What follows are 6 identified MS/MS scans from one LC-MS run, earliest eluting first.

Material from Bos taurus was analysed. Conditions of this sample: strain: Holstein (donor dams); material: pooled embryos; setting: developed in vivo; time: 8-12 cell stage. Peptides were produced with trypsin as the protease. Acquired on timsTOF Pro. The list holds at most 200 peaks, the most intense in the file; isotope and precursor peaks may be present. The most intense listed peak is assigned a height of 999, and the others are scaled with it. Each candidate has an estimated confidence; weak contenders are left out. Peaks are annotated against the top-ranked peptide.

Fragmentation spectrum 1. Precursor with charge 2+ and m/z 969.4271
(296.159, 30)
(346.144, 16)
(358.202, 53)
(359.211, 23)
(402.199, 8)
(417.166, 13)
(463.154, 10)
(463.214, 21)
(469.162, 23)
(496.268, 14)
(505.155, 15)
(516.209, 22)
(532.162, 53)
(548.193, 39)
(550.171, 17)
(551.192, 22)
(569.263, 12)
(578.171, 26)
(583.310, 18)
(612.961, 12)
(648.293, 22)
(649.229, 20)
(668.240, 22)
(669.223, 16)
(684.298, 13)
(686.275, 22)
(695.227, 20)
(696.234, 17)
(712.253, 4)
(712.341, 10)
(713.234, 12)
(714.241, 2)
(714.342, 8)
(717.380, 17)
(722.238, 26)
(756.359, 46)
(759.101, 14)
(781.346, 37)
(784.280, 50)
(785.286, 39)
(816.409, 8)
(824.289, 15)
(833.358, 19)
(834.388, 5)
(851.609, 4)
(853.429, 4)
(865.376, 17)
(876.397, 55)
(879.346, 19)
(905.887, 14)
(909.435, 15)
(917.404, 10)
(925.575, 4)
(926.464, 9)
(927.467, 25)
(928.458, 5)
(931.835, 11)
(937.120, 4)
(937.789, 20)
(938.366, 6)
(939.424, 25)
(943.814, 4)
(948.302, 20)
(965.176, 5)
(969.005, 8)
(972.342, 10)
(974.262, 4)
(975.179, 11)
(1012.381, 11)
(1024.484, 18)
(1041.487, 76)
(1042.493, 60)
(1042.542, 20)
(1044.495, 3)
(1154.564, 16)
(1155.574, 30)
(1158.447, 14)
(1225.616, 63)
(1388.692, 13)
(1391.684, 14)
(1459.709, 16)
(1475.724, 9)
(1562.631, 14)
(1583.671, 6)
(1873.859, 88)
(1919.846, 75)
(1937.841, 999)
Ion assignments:
y3 +PNK 358.202
y7 756.359
y9 +GL 926.464
y10 +D 1041.487
y11 +I 1154.564
y12 +A 1225.616
y13 +Y 1388.692
y14 +S 1475.724
y16++ +EM[Oxidation] 876.397
b4 463.154
b5 +S 550.171
b6 +Y 713.234
b7 +A 784.280
b9 +ID 1012.381
y9-NH3 909.435
y10-NH3 1024.484
b5-H2O 532.162
b6-H2O 695.227
b8-CH4SO 833.358
b8-H2O 879.346
b15-H2O 1562.631
precursor 1937.841
int(YAID) 463.214
b6-H2O 13C 696.234
b6 13C 714.241
b7 13C 785.286
y10 13C 1042.493
Shortlist:
- DAEM[Oxidation]SYAIDGLSSSHPNK	0.90
Explained intensity: 63% | Bonds covered: 9 of 17 | Source protein: Urotensin 2B (UTS2B, E1BJI3) | Species: Bos taurus

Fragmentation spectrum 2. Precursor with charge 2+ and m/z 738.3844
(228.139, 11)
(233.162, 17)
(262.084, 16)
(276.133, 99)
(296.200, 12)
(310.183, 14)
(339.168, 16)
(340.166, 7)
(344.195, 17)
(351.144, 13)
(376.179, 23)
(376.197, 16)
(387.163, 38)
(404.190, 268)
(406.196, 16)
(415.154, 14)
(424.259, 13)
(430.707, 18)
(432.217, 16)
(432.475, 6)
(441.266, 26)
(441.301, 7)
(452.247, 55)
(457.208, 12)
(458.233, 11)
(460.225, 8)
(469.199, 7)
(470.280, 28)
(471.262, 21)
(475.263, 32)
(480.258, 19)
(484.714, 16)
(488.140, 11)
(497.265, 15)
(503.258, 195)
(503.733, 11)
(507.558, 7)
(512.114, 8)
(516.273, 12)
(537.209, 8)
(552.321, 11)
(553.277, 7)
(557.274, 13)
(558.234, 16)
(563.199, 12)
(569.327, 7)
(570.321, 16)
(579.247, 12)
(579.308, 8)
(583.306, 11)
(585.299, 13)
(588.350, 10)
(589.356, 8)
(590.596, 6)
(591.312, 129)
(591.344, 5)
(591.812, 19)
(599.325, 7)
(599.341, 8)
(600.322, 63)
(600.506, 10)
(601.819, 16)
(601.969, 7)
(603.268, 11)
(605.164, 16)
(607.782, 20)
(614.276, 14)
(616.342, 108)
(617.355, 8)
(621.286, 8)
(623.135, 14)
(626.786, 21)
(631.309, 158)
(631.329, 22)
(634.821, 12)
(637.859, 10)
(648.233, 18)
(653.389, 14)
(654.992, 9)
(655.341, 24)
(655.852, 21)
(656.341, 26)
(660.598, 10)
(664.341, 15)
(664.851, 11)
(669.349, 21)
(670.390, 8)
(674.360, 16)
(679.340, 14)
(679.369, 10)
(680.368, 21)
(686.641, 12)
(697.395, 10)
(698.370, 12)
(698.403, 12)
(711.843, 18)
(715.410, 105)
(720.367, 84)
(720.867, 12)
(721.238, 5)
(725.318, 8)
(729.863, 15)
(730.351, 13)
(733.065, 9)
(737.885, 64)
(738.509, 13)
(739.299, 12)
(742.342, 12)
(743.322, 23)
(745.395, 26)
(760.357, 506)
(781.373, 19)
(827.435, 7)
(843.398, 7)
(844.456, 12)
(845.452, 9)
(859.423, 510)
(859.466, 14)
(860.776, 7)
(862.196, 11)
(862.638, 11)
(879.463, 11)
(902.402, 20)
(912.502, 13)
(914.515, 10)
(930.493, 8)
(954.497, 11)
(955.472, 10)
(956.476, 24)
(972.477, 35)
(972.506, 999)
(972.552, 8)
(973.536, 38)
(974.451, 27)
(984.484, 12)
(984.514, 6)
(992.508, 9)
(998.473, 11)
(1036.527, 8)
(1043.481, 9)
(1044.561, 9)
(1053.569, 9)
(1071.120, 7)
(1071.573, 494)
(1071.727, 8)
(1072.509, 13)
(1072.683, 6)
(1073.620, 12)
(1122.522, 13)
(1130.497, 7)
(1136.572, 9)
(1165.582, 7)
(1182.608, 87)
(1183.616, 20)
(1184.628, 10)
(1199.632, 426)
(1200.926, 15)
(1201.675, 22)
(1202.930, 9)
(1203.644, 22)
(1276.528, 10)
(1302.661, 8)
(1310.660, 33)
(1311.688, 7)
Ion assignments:
y3 +QER 432.217
y5 +QA 631.309
y6 +E 760.357
y7 +V 859.423
y9 +VL 1071.573
y10 +Q 1199.632
y10++ 600.322
y11++ +Q 664.341
b2 +FQ 276.133
b3 +Q 404.190
b4 +V 503.258
b5 +L 616.342
b6 +V 715.410
b7 +E 844.456
b8 +Q 972.506
y6-H2O 742.342
y6-NH3 743.322
y9-H2O 1053.569
y10-NH3 1182.608
y10-H2O++ 591.312
y11-NH3 1310.660
y11-H2O++ 655.341
b3-NH3 387.163
b6-H2O 697.395
b7-NH3 827.435
b8-H2O 954.497
b8-NH3 955.472
a3 376.197
a4 475.263
a5 588.350
precursor++ 737.885
int(VLVE) 441.266
a5 13C 589.356
y10-H2O++ 13C 591.812
b6-H2O 13C 698.403
b8-NH3 13C 956.476
y10-NH3 13C 1183.616
y10-NH3 13C2 1184.628
Shortlist:
- FQQVLVEQAQER picked at isotope +1	0.90
Explained intensity: 73% | Bonds covered: 9 of 11

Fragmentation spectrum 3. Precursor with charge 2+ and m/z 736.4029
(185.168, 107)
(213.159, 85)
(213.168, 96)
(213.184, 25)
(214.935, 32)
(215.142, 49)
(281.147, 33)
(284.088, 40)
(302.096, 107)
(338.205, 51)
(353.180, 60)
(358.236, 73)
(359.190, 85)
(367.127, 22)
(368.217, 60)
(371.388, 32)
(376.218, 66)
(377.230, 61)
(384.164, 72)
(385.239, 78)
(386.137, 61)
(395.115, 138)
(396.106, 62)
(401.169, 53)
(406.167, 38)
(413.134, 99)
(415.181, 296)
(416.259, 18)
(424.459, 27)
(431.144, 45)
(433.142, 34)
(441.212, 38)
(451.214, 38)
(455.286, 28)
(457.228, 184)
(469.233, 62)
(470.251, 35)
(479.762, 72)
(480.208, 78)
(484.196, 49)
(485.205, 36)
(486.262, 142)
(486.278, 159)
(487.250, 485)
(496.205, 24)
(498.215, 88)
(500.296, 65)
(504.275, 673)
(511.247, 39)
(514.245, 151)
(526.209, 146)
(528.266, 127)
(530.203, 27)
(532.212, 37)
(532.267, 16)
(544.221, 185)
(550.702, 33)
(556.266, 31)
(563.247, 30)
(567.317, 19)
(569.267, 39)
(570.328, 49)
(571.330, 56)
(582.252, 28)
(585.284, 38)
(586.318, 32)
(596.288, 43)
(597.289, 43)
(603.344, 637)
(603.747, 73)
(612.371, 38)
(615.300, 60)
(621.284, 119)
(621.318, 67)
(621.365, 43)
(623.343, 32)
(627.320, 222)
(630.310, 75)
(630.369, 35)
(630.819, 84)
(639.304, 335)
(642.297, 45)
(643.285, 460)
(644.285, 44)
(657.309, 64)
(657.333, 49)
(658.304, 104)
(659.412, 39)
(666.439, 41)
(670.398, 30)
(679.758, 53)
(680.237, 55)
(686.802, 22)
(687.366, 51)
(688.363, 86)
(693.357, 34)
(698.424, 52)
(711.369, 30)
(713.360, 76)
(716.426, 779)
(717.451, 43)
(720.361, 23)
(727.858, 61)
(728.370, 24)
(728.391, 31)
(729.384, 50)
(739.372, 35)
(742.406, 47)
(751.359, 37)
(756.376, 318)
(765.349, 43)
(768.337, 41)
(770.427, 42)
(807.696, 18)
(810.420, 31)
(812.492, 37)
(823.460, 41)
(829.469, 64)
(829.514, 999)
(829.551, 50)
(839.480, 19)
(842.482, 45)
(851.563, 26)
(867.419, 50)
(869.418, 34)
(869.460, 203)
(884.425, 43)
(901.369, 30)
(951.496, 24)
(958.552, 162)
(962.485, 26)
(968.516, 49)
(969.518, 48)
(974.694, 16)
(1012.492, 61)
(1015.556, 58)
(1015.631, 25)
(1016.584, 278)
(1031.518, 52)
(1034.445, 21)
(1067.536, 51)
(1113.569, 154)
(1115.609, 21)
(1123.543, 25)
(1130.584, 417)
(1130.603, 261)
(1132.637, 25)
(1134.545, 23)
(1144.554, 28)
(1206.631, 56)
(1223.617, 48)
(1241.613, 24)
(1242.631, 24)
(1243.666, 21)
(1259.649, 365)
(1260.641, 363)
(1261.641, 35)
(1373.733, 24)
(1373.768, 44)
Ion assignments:
y3 +QTK 376.218
y4 +Q 504.275
y5 +V 603.344
y6 +L 716.426
y7 +L 829.514
y8 +E 958.552
y10 +DG 1130.603
y11 +E 1259.649
b2 +VL 213.159
b4 +ED 457.228
b5 +G 514.245
b6 +E 643.285
b7 +L 756.376
b8 +L 869.460
b9 +V 968.516
y3-NH3 359.190
y4-H2O 486.262
y4-NH3 487.250
y5-NH3 586.318
y6-H2O 698.424
y7-NH3 812.492
y10-NH3 1113.569
y11-NH3 1242.631
y11-H2O++ 621.318
b11-H2O 1206.631
a6 615.300
int(EDG-H2O) 284.088
int(EDG) 302.096
int(LEDG) 415.181
int(ELLV) 455.286
b6 13C 644.285
b9 13C 969.518
y11 13C 1260.641
y11 13C2 1261.641
Shortlist:
- VLEDGELLVQQTK	0.99
Explained intensity: 51% | Bonds covered: 9 of 12 | Source protein: Vesicle-fusing ATPase (NSF, A0A3Q1LSE5) | Species: Bos taurus

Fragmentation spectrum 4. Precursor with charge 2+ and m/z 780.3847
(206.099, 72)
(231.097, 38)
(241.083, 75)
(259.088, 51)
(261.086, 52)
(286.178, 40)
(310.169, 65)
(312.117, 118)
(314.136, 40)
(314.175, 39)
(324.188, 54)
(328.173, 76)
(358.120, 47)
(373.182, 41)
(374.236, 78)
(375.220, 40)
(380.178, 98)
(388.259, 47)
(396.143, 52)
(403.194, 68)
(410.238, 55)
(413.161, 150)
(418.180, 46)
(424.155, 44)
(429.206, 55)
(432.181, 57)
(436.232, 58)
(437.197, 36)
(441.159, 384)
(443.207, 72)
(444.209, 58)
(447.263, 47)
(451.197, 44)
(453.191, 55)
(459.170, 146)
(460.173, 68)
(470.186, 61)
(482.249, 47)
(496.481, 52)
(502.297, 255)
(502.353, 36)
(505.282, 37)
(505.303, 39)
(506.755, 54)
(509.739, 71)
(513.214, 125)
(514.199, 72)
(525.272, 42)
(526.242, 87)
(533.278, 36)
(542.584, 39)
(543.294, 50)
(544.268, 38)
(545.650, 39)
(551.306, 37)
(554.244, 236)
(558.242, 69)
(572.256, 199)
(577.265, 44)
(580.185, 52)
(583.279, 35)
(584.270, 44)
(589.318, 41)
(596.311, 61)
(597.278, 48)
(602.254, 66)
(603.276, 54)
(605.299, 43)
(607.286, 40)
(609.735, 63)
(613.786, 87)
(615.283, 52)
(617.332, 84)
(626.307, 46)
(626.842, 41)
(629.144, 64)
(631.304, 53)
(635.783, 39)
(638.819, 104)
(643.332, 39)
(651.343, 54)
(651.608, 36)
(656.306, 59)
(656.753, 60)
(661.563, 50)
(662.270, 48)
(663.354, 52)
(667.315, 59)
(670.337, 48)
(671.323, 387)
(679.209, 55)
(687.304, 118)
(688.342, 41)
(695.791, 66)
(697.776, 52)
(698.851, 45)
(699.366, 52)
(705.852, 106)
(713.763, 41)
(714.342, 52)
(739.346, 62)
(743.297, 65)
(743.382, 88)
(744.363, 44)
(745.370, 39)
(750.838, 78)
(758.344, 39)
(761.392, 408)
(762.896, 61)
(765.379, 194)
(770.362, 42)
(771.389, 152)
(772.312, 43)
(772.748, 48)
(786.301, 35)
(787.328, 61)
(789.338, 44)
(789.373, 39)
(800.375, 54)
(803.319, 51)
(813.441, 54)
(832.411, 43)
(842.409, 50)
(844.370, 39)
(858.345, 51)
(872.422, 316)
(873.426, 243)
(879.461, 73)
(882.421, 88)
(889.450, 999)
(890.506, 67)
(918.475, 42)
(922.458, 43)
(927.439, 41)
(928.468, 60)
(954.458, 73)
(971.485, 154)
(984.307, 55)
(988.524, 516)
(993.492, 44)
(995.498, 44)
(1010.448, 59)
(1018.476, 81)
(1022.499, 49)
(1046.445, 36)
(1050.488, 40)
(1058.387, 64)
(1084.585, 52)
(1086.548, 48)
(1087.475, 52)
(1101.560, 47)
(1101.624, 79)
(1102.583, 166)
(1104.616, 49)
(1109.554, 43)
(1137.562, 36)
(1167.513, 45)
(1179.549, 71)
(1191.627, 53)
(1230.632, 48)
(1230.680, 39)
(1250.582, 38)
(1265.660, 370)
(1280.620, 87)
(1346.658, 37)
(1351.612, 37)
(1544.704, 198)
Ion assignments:
y3 +NIK 374.236
y5 +GA 502.297
y7 +QM 761.392
y8 +Q 889.450
y9 +V 988.524
y10++ +L 551.306
y11 +E 1230.632
y12++ +A 651.343
b2 +EE 259.088
b4 +AE 459.170
b5 +L 572.256
b6 +V 671.323
b8 +QQ 927.439
y7-NH3 744.363
y8-NH3 872.422
y9-NH3 971.485
y10-NH3 1084.585
b2-H2O 241.083
b3-H2O 312.117
b4-H2O 441.159
b5-H2O 554.244
a2 231.097
precursor-H2O++ 771.389
b4 13C 460.173
y7-NH3 13C 745.370
y8-NH3 13C 873.426
Shortlist:
- EEAELVQQMGANIK	0.99
Explained intensity: 38% | Bonds covered: 9 of 13 | Source protein: Transmembrane protein 120B (TMEM120B, A6QPF8) | Species: Bos taurus

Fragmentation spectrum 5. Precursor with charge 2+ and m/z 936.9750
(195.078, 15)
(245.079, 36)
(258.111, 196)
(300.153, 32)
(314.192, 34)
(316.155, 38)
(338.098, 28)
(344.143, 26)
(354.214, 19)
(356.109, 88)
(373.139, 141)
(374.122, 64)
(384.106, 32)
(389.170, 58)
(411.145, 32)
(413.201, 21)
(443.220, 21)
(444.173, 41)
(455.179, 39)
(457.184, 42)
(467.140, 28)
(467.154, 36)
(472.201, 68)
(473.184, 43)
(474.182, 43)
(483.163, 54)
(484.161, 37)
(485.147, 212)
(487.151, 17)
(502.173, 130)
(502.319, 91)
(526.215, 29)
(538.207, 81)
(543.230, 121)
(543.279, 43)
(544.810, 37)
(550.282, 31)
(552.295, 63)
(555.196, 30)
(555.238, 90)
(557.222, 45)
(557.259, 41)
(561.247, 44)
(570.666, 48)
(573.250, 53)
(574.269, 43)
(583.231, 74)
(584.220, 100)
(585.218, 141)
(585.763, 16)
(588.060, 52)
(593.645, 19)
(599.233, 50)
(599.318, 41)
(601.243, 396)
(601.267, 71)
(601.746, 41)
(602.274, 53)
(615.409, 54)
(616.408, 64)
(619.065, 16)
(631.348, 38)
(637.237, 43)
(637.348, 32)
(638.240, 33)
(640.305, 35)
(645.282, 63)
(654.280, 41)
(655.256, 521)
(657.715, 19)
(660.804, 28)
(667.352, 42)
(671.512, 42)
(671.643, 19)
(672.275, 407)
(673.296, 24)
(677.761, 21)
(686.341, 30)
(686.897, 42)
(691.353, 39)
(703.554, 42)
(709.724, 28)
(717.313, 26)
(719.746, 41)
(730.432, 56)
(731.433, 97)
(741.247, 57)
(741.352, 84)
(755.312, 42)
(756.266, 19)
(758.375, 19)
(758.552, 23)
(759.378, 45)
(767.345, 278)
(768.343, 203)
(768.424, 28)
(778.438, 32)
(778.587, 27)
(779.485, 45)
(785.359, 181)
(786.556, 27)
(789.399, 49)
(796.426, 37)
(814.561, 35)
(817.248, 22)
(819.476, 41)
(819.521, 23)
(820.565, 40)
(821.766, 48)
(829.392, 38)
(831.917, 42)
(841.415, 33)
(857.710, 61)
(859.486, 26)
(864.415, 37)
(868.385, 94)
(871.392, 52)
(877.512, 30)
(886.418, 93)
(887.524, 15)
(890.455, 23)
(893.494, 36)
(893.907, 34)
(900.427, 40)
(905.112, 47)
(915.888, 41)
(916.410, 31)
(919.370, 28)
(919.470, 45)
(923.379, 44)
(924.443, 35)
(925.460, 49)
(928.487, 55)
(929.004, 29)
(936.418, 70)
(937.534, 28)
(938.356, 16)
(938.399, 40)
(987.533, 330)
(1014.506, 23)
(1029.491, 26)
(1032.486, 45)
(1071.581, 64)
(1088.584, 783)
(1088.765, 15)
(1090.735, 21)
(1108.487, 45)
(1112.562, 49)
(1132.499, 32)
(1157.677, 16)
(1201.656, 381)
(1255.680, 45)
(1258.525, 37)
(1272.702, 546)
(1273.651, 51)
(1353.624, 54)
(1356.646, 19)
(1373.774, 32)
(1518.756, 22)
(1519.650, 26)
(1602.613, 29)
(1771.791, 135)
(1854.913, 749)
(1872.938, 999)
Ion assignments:
y4 502.319
y5 +L 615.409
y6 +D 730.432
y8 +EQ 987.533
y9 +T 1088.584
y10 +I 1201.656
y11 +A 1272.702
b2 +QE 258.111
b3 +D 373.139
b4 +E 502.173
b5 +V 601.243
b6 +A 672.275
b7 +I 785.359
b8 +T 886.418
b11 +EQD 1258.525
y11-NH3 1255.680
y15-NH3++ 864.415
b3-NH3 356.109
b4-NH3 485.147
b5-H2O 583.231
b5-NH3 584.220
b6-H2O 654.280
b6-NH3 655.256
b7-H2O 767.345
b8-H2O 868.385
b12-H2O 1353.624
a4 474.182
a5 573.250
precursor 1872.938
int(EVA) 300.153
int(DEV) 344.143
int(EDEV) 473.184
b7-H2O 13C 768.343
Shortlist:
- QEDEVAITEQDLELIK	0.99
Explained intensity: 53% | Bonds covered: 10 of 15 | Source protein: Syntaxin-12 (STX12, A7MAZ2) | Species: Bos taurus

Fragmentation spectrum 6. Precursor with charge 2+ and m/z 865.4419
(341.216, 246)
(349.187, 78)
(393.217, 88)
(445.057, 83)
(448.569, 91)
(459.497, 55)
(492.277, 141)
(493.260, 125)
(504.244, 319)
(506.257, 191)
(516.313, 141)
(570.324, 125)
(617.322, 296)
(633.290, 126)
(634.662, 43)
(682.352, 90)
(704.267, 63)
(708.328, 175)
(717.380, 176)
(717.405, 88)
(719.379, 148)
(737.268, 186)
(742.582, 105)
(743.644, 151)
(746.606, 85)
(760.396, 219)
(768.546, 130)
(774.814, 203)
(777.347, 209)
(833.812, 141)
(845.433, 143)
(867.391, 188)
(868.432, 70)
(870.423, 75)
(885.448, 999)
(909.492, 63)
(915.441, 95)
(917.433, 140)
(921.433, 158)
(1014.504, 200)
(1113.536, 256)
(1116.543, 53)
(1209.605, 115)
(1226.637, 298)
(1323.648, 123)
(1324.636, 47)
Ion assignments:
y10 885.448
y11 +E 1014.504
y13 +LV 1226.637
b4 504.244
b5 +L 617.322
b7 +VE 845.433
b11 1113.536
y10-NH3 868.432
y13-NH3 1209.605
int(QLV) 341.216
Shortlist:
- DFLQLVEPGGGGANSLR	0.90
Explained intensity: 40% | Bonds covered: 5 of 16 | Source protein: Semaphorin 3B (SEMA3B, E1B9T2) | Species: Bos taurus